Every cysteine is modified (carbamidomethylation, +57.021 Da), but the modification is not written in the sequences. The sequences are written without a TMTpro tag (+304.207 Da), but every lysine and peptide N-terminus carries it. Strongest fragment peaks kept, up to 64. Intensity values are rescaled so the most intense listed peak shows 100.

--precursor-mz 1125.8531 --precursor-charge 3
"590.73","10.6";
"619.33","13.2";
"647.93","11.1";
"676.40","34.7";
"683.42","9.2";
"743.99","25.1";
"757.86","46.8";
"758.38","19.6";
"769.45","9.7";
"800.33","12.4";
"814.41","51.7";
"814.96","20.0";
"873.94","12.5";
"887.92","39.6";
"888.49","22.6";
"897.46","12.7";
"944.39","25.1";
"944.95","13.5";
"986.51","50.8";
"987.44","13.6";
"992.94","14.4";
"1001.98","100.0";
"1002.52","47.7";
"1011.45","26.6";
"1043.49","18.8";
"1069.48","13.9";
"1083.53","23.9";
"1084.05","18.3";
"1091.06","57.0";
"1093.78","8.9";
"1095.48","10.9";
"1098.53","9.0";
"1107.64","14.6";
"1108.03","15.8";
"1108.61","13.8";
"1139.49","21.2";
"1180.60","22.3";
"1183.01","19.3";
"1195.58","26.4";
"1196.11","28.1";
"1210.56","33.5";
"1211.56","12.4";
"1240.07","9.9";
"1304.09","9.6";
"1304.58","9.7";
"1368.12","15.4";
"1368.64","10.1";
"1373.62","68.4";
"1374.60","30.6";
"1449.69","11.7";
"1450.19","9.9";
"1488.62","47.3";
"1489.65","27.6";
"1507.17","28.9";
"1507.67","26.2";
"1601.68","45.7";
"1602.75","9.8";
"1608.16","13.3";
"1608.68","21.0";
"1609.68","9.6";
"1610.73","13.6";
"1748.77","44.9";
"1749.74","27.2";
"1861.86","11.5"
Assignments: 590.73 [b9++], 619.33 [b10++], 647.93 [b11++], 676.40 [b12++], 683.42 [b4], 757.86 [b13++], 769.45 [y6], 814.41 [b14++], 887.92 [b15++], 897.46 [y7], 944.39 [b16++], 986.51 [b7], 987.44 [b7 13C], 992.94 [b17-H2O++], 1001.98 [b17++], 1011.45 [y8], 1043.49 [b8], 1083.53 [b18++], 1098.53 [y19++], 1139.49 [y9], 1180.60 [b9], 1183.01 [b20++], 1195.58 [y21++], 1210.56 [y10], 1211.56 [y10 13C], 1240.07 [b21++], 1304.58 [b22++], 1368.12 [b23++], 1373.62 [y11], 1374.60 [y11 13C], 1449.69 [b24++], 1488.62 [y12], 1489.65 [y12 13C], 1507.17 [b25++], 1601.68 [y13], 1602.75 [y13 13C], 1748.77 [y14], 1749.74 [y14 13C], 1861.86 [y15]
Matches:
  GSYASTDGHGGGYIFLDYAQNQQYDSTR (0.99)
Modified residues: only the fixed ones; Theoretical neutral mass: 3374.5401 Da; Mass error: -0.8 ppm; Cleavages seen: 20 of 27; Protein: Extracellular small neutral protease (KY5_4170, A0A291QC92); Protein positions: 127-154; Protein's organism: Streptomyces formicae; Neutral mass: 3374.537 Da

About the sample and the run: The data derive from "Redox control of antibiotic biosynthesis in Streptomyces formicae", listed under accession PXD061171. Sample organism: Streptomyces formicae. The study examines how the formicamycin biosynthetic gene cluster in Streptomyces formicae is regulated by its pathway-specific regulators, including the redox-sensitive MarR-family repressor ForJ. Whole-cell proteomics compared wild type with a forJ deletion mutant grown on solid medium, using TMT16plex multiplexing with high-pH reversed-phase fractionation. The enzyme used for digestion was trypsin. Instrument used: Orbitrap Eclipse. Fragmentation used: CID. Fragment tolerance: 0.5 m/z.